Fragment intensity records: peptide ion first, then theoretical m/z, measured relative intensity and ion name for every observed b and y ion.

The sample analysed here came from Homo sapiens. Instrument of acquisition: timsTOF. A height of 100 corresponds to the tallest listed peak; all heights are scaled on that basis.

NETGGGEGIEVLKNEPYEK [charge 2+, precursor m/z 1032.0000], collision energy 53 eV
439.219 64 y3+
536.271 100 y4+
702.269 10 b8+
815.353 48 b9+
907.452 45 y7+
944.396 58 b10+
1020.536 71 y8+
1119.604 58 y9+
1661.838 21 y15+

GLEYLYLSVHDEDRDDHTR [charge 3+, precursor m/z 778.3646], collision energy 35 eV
300.155 25 b3+
413.226 72 y3+
463.219 55 b4+
528.253 21 y4+
576.303 35 b5+
643.279 67 y5+
697.806 28 y11++
739.366 30 b6+
741.322 100 y12++
797.864 43 y13++
799.381 16 y6+
852.450 51 b7+
879.396 81 y14++
935.938 60 y15++
1017.469 73 y16++
1043.450 30 y8+
1079.987 38 b18++
1081.990 48 y17++

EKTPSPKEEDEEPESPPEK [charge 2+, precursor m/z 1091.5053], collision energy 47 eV
373.208 100 y3+
456.245 60 b4+
470.261 76 y4+
557.293 83 y5+
783.388 56 y7+
1141.537 12 b10+

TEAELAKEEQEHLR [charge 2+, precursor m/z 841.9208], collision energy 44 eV
288.203 57 y2+
302.135 43 b3+
431.177 20 b4+
544.261 61 b5+
682.363 64 y5+
743.393 23 b7+
811.406 35 y6+
872.436 53 b8+
940.448 100 y7+
1068.543 60 y8+
1139.580 66 y9+
1252.664 27 y10+
1381.707 18 y11+

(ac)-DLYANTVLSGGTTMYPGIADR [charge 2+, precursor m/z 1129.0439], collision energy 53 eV
290.146 75 y2+
361.183 55 y3+
474.267 45 y4+
531.289 52 y5+
628.341 100 y6+
791.405 40 y7+
1076.526 48 b10+

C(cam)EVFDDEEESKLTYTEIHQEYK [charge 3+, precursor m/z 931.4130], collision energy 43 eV
290.081 59 b2+
310.176 42 y2+
389.149 72 b3+
439.219 15 y3+
651.244 58 b5+
704.336 40 y5+
741.309 61 b12++
766.271 48 b6+
923.888 100 b15++
946.463 6 y7+
1013.984 28 y16++
1024.356 52 b8+
1047.510 68 y8+
1071.497 7 y17++
1113.481 58 b18++
1129.011 54 y18++
1153.399 49 b9+
1177.510 26 b19++
1202.545 46 y19++
1242.031 21 b20++
1252.079 48 y20++
1311.622 27 y10+
1316.600 51 y21++

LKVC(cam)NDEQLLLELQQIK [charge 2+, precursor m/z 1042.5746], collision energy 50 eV
242.186 88 b2+
341.255 52 b3+
388.255 48 y3+
516.314 39 y4+
615.328 73 b5+
629.398 49 y5+
758.441 100 y6+
871.525 25 y7+
984.609 53 y8+
987.456 44 b8+
1100.541 11 b9+
1326.709 43 b11+
1354.794 65 y11+

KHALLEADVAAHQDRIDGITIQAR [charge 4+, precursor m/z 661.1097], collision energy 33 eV
337.198 36 b3+
439.740 39 b8++
450.282 35 b4+
487.299 25 y4+
489.274 31 b9++
563.366 23 b5+
588.346 30 y5+
628.841 44 b12++
629.349 100 y11++
692.409 25 b6+
692.870 34 b13++
693.378 35 y12++
750.384 23 b14++
758.452 38 y7+
761.908 89 y13++
763.446 11 b7+
797.426 78 y14++
832.945 36 y15++
873.479 32 y8+
878.473 17 b8+
882.479 26 y16++
939.993 38 y17++
975.511 38 y18++
977.541 28 b9+
986.563 27 y9+
1040.032 32 y19++
1048.579 31 b10+
1096.575 16 y20++
1153.117 9 y21++

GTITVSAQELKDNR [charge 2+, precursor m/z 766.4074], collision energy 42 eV
272.160 59 b3+
289.162 56 y2+
373.208 48 b4+
404.189 8 y3+
472.277 33 b5+
532.284 56 y4+
645.368 36 y5+
758.404 54 b8+
774.410 57 y6+
902.469 100 y7+
973.506 74 y8+
1060.538 48 y9+
1159.607 71 y10+
1260.654 35 y11+